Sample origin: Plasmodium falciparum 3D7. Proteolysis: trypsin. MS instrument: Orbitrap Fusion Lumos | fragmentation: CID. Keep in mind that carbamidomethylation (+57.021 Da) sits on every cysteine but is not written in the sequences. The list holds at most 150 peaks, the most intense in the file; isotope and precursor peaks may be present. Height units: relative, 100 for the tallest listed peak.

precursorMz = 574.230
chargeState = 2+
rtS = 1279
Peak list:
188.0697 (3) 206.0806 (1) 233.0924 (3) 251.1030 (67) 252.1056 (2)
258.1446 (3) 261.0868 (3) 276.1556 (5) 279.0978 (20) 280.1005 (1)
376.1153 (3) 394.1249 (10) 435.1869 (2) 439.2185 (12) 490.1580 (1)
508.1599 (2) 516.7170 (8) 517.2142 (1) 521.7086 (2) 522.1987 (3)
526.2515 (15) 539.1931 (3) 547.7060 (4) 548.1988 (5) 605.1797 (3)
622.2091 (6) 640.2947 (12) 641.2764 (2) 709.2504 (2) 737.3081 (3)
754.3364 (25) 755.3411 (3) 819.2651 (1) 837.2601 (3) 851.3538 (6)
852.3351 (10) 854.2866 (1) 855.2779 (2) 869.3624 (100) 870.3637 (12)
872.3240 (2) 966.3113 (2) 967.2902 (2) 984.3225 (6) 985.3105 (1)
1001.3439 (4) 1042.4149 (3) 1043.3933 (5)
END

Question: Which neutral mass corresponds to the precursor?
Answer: 1146.445 Da, i.e. (m/z − 1.00728) × 2.

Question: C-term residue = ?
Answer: Lysine, K.

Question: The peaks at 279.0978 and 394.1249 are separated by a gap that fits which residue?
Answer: The residue mass of aspartate (D) is 115.0269, which matches the gap of 115.0271.

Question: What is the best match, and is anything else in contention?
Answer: DYDNNSYEK (99%)

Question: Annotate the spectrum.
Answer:
- y2+, 276.16
- y3+, 439.22
- y4+, 526.25
- y5+, 640.29
- y6+, 754.34
- y7+, 869.36
- y7++, 435.19
- y8++, 516.72
- b2+, 279.10
- b3+, 394.12
- b5+, 622.21
- b8+, 1001.34
- y2-H2O+, 258.14
- y6-NH3+, 737.31
- y7-H2O+, 851.35
- y7-NH3+, 852.34
- b2-H2O+, 261.09
- b3-H2O+, 376.12
- b4-H2O+, 490.16
- b5-NH3+, 605.18
- b7-NH3+, 855.28
- b8-NH3+, 984.32
- a2+, 251.10
- a2+ 13C, 252.11
- b2+ 13C, 280.10
- y8++ 13C, 517.21
- y6+ 13C, 755.34
- y7+ 13C, 870.36

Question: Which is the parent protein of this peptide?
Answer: Serine-repeat antigen protein 6 (SERA6, Q9TY96), residues 570 to 578.

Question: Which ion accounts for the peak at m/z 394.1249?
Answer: The signal at m/z 394.1249 is annotated b3+: the first 3 residues (DYD), charge 1+.